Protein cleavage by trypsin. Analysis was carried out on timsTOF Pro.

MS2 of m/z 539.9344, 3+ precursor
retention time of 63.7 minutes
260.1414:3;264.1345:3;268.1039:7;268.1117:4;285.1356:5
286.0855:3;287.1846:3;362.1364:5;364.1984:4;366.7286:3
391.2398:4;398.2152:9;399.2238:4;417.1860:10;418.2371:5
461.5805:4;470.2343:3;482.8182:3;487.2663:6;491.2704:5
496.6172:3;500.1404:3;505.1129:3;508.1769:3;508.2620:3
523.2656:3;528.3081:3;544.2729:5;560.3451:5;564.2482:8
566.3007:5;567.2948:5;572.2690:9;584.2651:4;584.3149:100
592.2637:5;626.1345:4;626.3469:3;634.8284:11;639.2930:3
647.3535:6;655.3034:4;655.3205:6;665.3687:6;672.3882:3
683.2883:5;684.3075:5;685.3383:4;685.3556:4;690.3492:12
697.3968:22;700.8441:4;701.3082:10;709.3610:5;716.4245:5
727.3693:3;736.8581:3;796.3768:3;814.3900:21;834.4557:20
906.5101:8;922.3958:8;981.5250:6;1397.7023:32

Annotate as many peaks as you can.
285.1356 [int FH] | 398.2152 [int LFH] | 470.2343 [y5-NH3] | 487.2663 [y5] | 491.2704 [y9++] | 564.2482 [int EC(pam)LF] | 566.3007 [y6-H2O] | 567.2948 [y6-NH3] | 584.3149 [y6] | 634.8284 [y11++] | 690.3492 [y12-H2O++] | 697.3968 [y7] | 834.4557 [y8] | 981.5250 [y9] | 1397.7023 [y12]

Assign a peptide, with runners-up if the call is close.
GYEC(pam)LFHIPGSPAR (99%)

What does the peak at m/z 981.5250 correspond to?
That peak, m/z 981.5250, is y9: the last 9 residues (FHIPGSPAR), charge 1+.

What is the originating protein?
Plexin-A1 (PLXNA1, Q9UIW2), residues 741 to 754.